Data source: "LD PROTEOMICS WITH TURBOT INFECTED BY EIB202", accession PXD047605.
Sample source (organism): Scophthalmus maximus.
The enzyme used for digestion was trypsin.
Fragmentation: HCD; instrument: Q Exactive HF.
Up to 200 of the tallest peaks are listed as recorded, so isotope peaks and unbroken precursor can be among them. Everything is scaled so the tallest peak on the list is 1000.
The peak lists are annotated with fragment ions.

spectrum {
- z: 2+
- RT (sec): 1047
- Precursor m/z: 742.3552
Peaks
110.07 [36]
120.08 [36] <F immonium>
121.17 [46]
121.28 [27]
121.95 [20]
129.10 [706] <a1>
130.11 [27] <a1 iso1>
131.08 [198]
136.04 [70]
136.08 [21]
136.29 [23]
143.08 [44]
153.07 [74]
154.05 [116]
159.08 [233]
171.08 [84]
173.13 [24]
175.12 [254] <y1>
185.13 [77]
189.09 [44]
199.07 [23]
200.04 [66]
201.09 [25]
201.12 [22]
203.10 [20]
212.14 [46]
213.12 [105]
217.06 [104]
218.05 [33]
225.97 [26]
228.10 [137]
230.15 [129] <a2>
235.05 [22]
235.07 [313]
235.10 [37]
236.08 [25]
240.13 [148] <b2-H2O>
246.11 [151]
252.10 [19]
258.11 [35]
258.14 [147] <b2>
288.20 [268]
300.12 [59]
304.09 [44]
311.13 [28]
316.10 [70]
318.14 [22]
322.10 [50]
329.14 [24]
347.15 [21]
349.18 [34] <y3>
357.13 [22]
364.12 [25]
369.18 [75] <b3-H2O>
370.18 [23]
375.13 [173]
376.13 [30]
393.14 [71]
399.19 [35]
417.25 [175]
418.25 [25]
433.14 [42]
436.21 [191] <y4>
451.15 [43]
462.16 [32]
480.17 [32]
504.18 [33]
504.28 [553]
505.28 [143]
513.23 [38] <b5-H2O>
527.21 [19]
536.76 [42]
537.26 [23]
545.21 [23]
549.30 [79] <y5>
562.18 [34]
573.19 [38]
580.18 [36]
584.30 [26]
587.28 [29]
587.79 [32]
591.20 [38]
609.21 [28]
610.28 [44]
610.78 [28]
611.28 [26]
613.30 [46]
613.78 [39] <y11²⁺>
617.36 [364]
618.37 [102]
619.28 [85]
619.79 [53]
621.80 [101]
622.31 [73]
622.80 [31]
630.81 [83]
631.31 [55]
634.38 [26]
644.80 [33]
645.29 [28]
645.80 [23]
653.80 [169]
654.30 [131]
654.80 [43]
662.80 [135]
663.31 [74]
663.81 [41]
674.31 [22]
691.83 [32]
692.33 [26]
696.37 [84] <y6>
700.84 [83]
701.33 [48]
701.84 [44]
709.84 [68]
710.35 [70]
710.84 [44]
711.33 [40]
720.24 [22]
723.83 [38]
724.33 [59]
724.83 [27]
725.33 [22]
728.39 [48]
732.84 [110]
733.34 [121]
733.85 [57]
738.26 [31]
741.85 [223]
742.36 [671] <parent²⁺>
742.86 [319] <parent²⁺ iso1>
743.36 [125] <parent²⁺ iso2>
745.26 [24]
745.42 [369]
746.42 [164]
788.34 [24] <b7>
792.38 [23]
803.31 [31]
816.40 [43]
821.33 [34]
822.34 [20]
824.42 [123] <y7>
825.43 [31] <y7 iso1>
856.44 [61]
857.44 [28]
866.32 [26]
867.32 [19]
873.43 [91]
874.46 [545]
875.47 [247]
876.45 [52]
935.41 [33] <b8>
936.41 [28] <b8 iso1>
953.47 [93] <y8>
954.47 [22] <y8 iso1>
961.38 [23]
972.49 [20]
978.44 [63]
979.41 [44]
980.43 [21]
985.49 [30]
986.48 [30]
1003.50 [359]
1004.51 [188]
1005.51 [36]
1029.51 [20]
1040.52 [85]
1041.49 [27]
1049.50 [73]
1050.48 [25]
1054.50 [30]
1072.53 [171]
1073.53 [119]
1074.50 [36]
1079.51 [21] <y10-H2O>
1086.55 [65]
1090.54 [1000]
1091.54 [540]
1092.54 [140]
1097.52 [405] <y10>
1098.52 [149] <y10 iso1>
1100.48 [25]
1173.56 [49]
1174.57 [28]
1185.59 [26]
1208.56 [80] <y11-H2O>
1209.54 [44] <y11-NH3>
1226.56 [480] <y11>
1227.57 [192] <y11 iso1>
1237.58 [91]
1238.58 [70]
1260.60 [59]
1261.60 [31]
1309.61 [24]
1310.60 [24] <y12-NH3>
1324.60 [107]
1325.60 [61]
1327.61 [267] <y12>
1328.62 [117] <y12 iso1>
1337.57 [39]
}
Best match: [Carbamidomethyl]-VTEGSEQFISSSR
Estimated probability: 50%
Competing matches: something unlisted (prob. 50%)
Measured neutral mass: 1482.696 Da